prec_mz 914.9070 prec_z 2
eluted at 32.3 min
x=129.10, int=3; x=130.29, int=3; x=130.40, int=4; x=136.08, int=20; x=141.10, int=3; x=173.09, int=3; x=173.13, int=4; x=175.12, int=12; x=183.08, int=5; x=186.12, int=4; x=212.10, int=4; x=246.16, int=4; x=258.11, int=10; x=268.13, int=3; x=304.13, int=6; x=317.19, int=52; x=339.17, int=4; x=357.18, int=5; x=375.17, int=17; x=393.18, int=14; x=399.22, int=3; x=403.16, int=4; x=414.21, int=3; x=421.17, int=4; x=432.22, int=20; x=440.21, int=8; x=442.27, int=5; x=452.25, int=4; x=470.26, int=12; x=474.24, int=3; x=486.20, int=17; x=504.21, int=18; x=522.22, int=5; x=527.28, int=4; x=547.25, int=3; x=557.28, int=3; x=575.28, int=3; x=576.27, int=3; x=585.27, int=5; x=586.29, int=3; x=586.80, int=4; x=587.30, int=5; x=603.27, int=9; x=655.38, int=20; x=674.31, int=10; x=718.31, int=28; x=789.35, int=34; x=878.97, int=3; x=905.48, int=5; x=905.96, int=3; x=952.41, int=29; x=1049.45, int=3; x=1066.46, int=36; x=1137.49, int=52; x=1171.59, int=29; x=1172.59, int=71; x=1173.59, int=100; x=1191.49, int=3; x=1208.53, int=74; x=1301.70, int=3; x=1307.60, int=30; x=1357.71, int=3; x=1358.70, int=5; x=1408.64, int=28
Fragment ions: y1 at 175.12, y2 at 246.16, y3 at 317.19, y4 at 432.22, y5 at 547.25, y7 at 718.31, y8 at 789.35, y9 at 952.41, y10 at 1066.46, y11 at 1137.49, y12 at 1208.53, y13 at 1307.60, y14 at 1408.64, b3 at 258.11, b4 at 421.17, b5 at 522.22, y4-H2O at 414.21, y12-NH3 at 1191.49, b2-H2O at 183.08, b4-H2O at 403.16, b5-H2O at 504.21, b6-H2O at 603.27, b7-H2O at 674.31, a2 at 173.09, a4 at 393.18, Imm-Y at 136.08
Best candidate: EAGYTVAANYAGNDDAAR (confidence 99%)
PTMs: none
Formula: C76H113N23O30
Monoisotopic mass: 1827.8024 Da
Mass error: -1.6 ppm
Matched intensity: 57%
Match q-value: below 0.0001
Protein: Acetoacetyl-CoA reductase (phaB, P50204)
Location: 24-41
Organism: Paracoccus denitrificans
Neutral mass: 1827.799 Da
Order taken from the database: E1-G3, G12-N13
Probably co-isolated: APSTLGKPPMSAAQVSQR [z=2] - b4 at 357.18, b5 at 470.26, b6 at 527.28, b7 at 655.38, y11 at 1171.59

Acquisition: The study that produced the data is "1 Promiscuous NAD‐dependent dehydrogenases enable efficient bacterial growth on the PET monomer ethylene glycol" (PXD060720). The sample under study is from Paracoccus denitrificans SD1. Sample details: material: cells. Proteins were subjected to digestion with trypsin. Fragmentation by HCD; spectra measured on Orbitrap Exploris 480.